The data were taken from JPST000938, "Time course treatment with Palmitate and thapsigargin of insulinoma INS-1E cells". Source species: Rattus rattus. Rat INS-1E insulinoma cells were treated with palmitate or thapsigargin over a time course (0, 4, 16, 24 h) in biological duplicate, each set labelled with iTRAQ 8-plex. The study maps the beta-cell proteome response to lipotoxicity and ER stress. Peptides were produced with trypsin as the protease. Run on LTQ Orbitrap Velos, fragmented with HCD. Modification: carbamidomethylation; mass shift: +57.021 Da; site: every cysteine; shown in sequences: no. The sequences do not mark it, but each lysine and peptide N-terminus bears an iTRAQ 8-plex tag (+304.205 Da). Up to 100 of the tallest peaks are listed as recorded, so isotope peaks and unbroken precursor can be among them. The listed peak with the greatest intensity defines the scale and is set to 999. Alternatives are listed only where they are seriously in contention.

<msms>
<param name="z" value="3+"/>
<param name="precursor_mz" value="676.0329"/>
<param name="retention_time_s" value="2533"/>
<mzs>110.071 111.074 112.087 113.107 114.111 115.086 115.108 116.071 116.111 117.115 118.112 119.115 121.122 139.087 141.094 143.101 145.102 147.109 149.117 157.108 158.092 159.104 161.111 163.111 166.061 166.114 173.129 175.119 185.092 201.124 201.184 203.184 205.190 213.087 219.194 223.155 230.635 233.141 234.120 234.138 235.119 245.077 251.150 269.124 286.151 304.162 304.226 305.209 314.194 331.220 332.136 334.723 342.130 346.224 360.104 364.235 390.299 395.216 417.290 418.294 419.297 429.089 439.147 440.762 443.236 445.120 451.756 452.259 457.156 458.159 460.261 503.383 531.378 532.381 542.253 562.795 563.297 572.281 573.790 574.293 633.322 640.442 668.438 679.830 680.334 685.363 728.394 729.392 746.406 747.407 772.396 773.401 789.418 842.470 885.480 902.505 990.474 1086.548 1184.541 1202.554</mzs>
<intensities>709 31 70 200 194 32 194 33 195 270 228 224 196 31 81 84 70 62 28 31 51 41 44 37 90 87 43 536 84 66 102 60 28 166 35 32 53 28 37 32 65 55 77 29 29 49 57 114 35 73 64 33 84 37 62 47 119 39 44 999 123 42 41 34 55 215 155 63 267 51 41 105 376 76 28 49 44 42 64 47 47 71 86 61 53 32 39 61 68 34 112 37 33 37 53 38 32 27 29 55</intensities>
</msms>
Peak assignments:
110.071: H immonium
111.074: H immonium isotope
112.087: R-NH3 immonium
113.107: tag reporter
114.111: tag reporter
115.108: tag reporter
116.111: tag reporter
117.115: tag reporter
118.112: tag reporter
119.115: tag reporter
121.122: tag reporter
157.108: y1-H2O
158.092: y1-NH3
166.114: y2^2
173.129: int(IS-CO)
175.119: y1
185.092: int(PD-CO)
201.124: int(IS)
213.087: int(PD)
223.155: int(IH-CO)
230.635: y3^2
235.119: int(HP)
245.077: int(DE)
251.150: int(IH)
286.151: y4-H2O^2
305.209: whole tag
314.194: y2-NH3
331.220: y2
334.723: b3^2
342.130: int(PDE)
360.104: int(DED)
390.299: a1
395.216: y6^2
418.294: b1
419.297: b1 isotope
440.762: b5^2
443.236: y3-NH3
451.756: y7^2
452.259: y7^2 isotope
457.156: int(PDED)
458.159: int(PDED) isotope
460.261: y3
503.383: a2
531.378: b2
532.381: b2 isotope
562.795: b7^2
563.297: b7^2 isotope
572.281: y4-NH3
573.790: y9^2
574.293: y9^2 isotope
640.442: a3
668.438: b3
679.830: y11^2
680.334: y11^2 isotope
685.363: y5-NH3
772.396: y6-NH3
773.401: y6-NH3 isotope
789.418: y6
885.480: y7-NH3
902.505: y7
Match: LIHPDEDISLEERR
Match probability: 99%
PTMs: only the fixed ones | Theoretical neutral mass: 2025.0798 Da | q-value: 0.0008 | From protein: RCG33491, isoform CRA_a (Zfp207, A6HHB3) | Measured neutral mass: 2025.077 Da | Stretches of unproven order: P4-D5, E6-D7, S9-E11